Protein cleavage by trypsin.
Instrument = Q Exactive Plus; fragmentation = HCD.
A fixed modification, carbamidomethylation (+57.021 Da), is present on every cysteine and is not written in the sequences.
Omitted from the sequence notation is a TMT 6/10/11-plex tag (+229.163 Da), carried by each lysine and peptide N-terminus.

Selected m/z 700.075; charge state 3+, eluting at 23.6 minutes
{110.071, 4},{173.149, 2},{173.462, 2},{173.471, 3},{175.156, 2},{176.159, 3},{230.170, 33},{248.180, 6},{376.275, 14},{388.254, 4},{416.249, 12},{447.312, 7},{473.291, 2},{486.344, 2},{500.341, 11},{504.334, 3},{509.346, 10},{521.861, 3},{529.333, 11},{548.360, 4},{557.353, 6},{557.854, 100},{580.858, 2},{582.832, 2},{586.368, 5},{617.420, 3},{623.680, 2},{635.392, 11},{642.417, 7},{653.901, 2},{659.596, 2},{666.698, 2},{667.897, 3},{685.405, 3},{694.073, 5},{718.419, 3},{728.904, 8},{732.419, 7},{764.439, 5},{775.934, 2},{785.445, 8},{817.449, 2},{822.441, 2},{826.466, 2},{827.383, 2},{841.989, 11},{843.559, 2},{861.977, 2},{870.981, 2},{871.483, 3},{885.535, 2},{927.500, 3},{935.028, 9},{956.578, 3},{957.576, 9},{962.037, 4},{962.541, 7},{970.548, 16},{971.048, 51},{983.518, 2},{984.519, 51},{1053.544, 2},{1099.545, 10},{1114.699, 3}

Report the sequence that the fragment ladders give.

Precursor: m/z 700.075; charge: 3+; neutral mass: 2097.203 Da.

y series, reading in from the C-terminus, initial value water plus a proton (19.018):
y1 376.275: +357.257 = K(+229.16)
y2 447.312: +71.037 = A
y3 548.360: +101.048 = T
y4 635.392: +87.032 = S
y5 764.439: +129.047 = E
y6 927.500: +163.061 = Y
y7 984.519: +57.019 = G
y8 1099.545: +115.026 = a mass that would fit D
From the last y ion to the intact peptide (MH+): 998.67 = a stretch that the mass alone does not identify

The b series goes from the N-terminus, and its starting value is a proton (1.007):
b1 416.249: +415.242 = W with the terminal +229.16
b2 529.333: +113.084 = L/I
b3 642.417: +113.084 = L/I
b5 1114.699: +472.282 = a gap that may be D + K(+229.16) (this step gives no order)

Joining the ladders at b 642.417 and y 1099.545: 357.26 = K(+229.16)

These steps get as far as WLLK(115.026 Da)GYESTAK, leaving the gaps open. L is written for L/I.

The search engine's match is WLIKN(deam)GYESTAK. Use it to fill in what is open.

The gap of 115.026 is N(deam), calculated 115.027.
Calculated mass 2097.208 Da; observed 2097.203 Da.

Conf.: firm, 99%
Assigned peaks: 376.275 [y1 +K], 447.312 [y2 +A], 548.360 [y3 +T], 635.392 [y4 +S], 764.439 [y5 +E], 927.500 [y6 +Y], 984.519 [y7 +G], 1099.545 [y8 +N(deam)], 728.904 [y9 2+ +K], 785.445 [y10 2+ +I], 841.989 [y11 2+ +L], 416.249 [b1 +W], 529.333 [b2 +L], 642.417 [b3 +I], 500.341 [b4 2+ +K], 1114.699 [b5 +N(deam)], 557.854 [b5 2+], 586.368 [b6 2+ +G], 667.897 [b7 2+ +Y], 732.419 [b8 2+ +E], 775.934 [b9 2+ +S], 861.977 [b11 2+ +TA], 817.449 [b10-H2O 2+], 388.254 [a1], 694.073 [precursor-H2O 3+], 473.291 [KN(deam) internal], 230.170 [tag ion]